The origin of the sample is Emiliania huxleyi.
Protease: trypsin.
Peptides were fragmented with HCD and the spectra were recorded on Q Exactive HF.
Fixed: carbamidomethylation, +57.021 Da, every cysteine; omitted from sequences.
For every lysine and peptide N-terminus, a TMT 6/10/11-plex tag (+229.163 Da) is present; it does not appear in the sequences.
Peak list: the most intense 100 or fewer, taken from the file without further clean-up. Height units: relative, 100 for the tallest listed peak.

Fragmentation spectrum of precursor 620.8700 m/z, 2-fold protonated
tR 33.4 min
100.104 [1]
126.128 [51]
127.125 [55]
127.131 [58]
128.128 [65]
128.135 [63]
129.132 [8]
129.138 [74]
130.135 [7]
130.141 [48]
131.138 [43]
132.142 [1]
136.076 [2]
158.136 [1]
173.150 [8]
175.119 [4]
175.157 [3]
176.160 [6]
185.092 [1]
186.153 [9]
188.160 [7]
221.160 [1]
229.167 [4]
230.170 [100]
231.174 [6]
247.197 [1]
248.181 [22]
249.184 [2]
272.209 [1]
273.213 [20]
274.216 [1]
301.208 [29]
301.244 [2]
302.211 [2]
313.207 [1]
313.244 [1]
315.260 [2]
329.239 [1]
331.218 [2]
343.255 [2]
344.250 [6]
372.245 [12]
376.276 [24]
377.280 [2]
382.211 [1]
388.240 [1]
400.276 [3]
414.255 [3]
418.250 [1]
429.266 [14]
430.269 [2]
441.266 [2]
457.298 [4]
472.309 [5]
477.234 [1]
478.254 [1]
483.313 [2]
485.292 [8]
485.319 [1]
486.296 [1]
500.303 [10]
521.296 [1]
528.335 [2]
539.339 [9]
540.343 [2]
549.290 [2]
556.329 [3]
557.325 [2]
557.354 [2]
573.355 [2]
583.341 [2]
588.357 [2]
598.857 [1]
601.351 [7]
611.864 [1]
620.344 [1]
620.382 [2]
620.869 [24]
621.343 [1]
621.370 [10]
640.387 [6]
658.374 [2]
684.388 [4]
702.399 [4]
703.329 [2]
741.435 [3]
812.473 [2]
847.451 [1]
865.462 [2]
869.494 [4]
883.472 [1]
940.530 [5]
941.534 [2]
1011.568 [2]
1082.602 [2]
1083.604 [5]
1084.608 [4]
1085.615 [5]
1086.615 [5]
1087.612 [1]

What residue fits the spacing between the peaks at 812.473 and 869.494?
The match is glycine (G): gap 57.021, residue mass 57.021.

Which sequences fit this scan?
AAGATTYK
Conf.: 99%

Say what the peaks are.
126.128 is reporter ion | 127.125 is reporter ion | 127.131 is reporter ion | 128.128 is reporter ion | 128.135 is reporter ion | 129.132 is reporter ion | 129.138 is reporter ion | 130.135 is reporter ion | 130.141 is reporter ion | 131.138 is reporter ion | 132.142 is reporter ion M+1 | 136.076 is immonium Y | 230.170 is whole tag | 231.174 is whole tag M+1 | 273.213 is a1 | 274.216 is a1 M+1 | 301.208 is b1 | 302.211 is b1 M+1 | 344.250 is a2 | 372.245 is b2 | 376.276 is y1 | 377.280 is y1 M+1 | 429.266 is b3 | 430.269 is b3 M+1 | 472.309 is a4 | 500.303 is b4 | 539.339 is y2 | 540.343 is y2 M+1 | 573.355 is a5 | 583.341 is b5-18 | 601.351 is b5 | 611.864 is parent-18^2 | 620.869 is parent^2 | 621.370 is parent^2 M+1 | 640.387 is y3 | 684.388 is b6-18 | 702.399 is b6 | 741.435 is y4 | 812.473 is y5 | 847.451 is b7-18 | 865.462 is b7 | 869.494 is y6 | 940.530 is y7 | 941.534 is y7 M+1

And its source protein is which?
Carbamoyl phosphate synthase arginine-specific large chain (EHUX00137_LOCUS19680, A0A7S3WED0), residues 336 to 343.

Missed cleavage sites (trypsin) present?
It has none.

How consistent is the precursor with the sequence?
Calculated m/z: 620.8687; error: +2.1 ppm.